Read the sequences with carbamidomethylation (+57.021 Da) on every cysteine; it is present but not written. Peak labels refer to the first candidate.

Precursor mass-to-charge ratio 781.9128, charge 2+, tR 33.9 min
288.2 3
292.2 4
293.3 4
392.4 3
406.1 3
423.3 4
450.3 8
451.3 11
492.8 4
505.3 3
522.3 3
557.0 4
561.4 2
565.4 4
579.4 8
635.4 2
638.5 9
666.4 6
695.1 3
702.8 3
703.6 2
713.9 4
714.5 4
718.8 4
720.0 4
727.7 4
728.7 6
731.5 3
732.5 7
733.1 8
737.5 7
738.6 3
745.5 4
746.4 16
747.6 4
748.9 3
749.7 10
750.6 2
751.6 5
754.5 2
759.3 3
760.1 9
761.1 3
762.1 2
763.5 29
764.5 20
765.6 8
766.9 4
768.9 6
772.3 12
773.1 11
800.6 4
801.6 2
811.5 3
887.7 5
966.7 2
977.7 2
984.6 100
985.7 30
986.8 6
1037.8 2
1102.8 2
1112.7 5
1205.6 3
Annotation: {"800.6": "y_7", "887.7": "y_8", "984.6": "y_9", "1112.7": "y_10", "638.5": "y_11^2", "731.5": "y_13^2", "288.2": "b_3", "451.3": "b_4", "579.4": "b_5", "763.5": "b_7", "966.7": "y_9-H2O", "561.4": "b_5-H2O", "746.4": "b_7-NH3", "423.3": "a_4", "747.6": "b_7-NH3+i", "801.6": "y_7+i", "985.7": "y_9+i"}
Candidate: TGEYKPSPVNTLTR, confident
Chemical formula: C68H111N19O23
Calculated mass: 1561.8100 Da
Share of listed intensity explained: 51%
Backbone bonds with an ion: 6 of 13
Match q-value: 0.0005
From protein: Protocadherin 7 (Pcdh7, A0A0A6YY83)
Position in protein: 1237-1250
Species: Mus musculus

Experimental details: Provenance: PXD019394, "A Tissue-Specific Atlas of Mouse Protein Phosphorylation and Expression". The sample originates from Mus musculus. Part of a tissue atlas of mouse protein expression and phosphorylation across nine tissues. These runs hold brain protein expression profiled by GeLC-MS, with 12 gel slices, and testis phosphoproteome profiled by SCX fractionation and IMAC enrichment, with 12 fractions each injected twice. Sample conditions: run type: fraction series; material: brain; extract: whole proteome, in-gel tryptic digest; fraction: 4. The peptides come from proteins digested with trypsin. Mass spectrometer: LTQ Orbitrap. Fragmentation method: CID. Fragment masses are of low resolution, good to about 0.5 m/z.